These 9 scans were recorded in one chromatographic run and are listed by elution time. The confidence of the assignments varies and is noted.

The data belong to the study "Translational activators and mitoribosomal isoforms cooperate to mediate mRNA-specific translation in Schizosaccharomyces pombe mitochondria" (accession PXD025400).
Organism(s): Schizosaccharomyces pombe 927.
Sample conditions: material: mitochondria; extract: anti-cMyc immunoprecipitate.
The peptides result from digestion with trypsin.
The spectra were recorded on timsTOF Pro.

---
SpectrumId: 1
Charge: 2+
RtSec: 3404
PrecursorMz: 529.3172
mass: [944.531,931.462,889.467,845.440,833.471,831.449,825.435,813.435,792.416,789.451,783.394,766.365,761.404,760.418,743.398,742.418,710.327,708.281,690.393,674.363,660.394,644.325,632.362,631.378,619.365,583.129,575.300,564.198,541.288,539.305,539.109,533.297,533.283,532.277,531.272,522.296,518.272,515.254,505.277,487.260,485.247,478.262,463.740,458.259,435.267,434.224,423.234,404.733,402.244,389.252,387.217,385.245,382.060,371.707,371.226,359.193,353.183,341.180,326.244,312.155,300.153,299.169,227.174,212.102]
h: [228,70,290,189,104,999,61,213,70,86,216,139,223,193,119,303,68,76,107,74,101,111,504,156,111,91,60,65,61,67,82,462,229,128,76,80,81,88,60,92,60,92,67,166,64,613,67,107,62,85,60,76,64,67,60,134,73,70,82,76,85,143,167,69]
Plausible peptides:
1. LLAELNEKK (moderate, 75%)
2. none of these (very weak, 25%)
Neutral mass: 1056.620 Da
Peak identities:
631.38: y5
760.42: y6
831.45: y7
944.53: y8
227.17: b2
387.22: y3-NH3
742.42: y6-H2O
743.40: y6-NH3
371.71: y6-H2O++
813.44: y7-H2O

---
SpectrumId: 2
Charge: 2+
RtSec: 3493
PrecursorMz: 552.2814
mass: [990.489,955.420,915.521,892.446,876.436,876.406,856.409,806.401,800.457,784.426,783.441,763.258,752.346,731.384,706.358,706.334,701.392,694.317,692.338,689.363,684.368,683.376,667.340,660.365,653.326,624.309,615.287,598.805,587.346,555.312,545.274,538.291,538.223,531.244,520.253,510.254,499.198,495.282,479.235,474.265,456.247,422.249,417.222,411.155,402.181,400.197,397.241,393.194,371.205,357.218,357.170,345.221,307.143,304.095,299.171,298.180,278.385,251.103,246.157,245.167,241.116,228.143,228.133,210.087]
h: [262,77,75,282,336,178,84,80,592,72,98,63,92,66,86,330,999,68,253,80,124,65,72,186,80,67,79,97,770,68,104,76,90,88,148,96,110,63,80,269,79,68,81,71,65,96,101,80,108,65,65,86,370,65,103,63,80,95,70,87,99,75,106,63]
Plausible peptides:
1. GDMVNLEVAR (strong, 95%)
PTMs: none; Chemical formula: C45H78N14O16S; Neutral mass: 1102.548 Da
Peak identities:
246.16: y2
345.22: y3
474.27: y4
587.35: y5
701.39: y6
800.46: y7
304.10: b3
228.14: y2-H2O
683.38: y6-H2O
684.37: y6-NH3
783.44: y7-NH3
499.20: b5-H2O

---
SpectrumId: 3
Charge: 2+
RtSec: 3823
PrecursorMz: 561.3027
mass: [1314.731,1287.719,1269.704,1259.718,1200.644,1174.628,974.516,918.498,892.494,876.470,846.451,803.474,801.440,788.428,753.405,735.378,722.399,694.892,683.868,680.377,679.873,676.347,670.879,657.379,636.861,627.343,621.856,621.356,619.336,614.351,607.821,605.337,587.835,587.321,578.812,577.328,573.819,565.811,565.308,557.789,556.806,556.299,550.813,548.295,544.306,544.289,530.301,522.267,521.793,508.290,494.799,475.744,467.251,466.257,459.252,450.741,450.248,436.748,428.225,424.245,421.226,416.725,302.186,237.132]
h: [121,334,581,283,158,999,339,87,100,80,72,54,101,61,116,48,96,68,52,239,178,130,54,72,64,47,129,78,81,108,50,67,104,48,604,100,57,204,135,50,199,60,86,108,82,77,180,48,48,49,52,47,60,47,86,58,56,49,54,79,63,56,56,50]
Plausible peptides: unidentified
Neutral mass: 1120.591 Da

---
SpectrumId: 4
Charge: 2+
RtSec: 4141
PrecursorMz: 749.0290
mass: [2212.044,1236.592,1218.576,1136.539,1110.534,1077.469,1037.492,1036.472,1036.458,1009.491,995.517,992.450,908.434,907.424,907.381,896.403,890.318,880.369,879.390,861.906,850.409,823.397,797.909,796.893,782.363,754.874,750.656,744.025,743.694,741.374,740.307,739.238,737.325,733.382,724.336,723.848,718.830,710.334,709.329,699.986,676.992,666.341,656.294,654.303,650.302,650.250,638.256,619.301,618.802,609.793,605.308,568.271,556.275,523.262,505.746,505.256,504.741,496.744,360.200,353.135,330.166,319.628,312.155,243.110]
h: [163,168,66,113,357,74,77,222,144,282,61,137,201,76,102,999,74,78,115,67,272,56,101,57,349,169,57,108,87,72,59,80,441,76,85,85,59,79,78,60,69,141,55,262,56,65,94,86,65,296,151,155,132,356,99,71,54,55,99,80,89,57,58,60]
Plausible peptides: no reliable match
Neutral mass: 1496.043 Da

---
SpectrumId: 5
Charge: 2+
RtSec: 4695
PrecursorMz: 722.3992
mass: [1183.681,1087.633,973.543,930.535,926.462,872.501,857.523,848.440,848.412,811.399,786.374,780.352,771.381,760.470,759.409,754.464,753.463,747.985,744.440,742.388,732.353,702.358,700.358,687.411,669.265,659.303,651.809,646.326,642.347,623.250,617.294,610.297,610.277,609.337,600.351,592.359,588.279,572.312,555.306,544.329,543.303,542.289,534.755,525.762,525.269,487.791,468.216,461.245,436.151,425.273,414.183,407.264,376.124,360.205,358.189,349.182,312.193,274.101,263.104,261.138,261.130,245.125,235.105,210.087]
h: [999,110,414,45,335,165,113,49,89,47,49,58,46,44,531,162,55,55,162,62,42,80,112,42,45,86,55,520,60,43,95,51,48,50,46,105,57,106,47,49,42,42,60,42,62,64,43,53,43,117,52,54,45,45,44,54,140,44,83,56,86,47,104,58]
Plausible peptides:
1. M[Oxidation]LPLTLLNATQGR (strong, 90%)
PTMs: oxidation on M1; Chemical formula: C62H110N18O19S; Neutral mass: 1442.784 Da
Peak identities:
360.21: y3
461.25: y4
646.33: y6
759.41: y7
872.50: y8
973.54: y9
1183.68: y11
261.13: b2
572.31: b5
742.39: y7-NH3
407.26: b4-CH4SO
312.19: internal-PLT
425.27: internal-LPLT

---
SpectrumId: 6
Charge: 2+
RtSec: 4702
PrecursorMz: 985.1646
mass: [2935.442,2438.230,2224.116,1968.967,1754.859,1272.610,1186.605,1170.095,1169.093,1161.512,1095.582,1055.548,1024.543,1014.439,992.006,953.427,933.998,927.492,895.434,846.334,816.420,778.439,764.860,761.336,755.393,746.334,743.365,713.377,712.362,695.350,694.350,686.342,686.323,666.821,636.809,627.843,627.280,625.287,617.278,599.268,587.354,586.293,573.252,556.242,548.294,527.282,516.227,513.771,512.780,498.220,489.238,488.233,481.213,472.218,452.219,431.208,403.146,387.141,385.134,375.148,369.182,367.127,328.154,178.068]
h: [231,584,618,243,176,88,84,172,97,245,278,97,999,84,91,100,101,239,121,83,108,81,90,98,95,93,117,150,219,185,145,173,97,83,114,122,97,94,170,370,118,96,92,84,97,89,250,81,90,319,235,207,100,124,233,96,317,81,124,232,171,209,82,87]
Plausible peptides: none found
Neutral mass: 1968.315 Da

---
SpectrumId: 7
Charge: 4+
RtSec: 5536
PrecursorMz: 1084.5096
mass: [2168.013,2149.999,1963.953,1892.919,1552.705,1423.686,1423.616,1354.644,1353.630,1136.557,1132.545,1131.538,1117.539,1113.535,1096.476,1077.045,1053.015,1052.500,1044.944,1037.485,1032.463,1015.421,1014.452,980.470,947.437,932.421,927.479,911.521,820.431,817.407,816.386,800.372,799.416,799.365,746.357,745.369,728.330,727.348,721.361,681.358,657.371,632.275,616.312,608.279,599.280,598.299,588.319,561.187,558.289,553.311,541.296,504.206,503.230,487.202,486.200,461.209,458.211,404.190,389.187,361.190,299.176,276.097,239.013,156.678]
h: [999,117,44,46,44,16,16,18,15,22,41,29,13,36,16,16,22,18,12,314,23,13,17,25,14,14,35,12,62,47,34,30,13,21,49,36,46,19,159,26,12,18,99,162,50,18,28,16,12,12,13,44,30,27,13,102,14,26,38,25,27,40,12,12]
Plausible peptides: no confident match
Neutral mass: 4334.009 Da
Part of the spectrum fits: GM[Oxidation]ALNLEADTVGC[Carbamidomethyl]VLFGNDR [z=2] - b4 389.19, y3 404.19, y4 461.21, b5 503.23, y5 608.28, b6 616.31, y6 721.36, b8 816.39, y7 820.43, b10 1032.46, y9 1037.49, b11 1131.54, y10 1136.56, y14 1552.71, y17 1892.92, y18 1963.95

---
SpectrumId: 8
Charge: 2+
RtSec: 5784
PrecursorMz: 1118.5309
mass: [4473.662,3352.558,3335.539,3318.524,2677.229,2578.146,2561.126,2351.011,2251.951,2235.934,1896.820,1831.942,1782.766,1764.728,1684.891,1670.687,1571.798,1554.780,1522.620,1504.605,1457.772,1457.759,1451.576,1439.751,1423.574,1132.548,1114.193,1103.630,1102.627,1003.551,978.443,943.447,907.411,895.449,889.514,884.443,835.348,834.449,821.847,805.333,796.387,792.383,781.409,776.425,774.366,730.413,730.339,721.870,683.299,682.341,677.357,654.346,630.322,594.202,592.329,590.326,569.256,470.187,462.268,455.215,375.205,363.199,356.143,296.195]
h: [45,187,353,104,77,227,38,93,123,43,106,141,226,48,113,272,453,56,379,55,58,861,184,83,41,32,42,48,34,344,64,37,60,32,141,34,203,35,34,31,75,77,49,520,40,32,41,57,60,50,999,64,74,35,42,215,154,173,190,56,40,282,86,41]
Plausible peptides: no confident match
Neutral mass: 2235.047 Da

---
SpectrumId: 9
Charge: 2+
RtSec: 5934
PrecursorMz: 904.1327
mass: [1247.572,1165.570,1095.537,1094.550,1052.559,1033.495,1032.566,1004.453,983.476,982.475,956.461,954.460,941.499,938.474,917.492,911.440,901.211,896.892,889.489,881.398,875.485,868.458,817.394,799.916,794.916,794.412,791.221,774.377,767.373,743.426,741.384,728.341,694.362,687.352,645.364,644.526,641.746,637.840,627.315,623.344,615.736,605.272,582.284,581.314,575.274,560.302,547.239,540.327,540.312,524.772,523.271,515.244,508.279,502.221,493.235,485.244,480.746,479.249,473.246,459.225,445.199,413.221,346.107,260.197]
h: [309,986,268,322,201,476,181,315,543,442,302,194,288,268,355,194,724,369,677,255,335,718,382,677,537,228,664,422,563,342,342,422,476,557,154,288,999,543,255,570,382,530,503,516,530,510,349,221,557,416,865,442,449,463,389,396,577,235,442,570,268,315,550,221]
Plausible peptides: unknown
Neutral mass: 1806.251 Da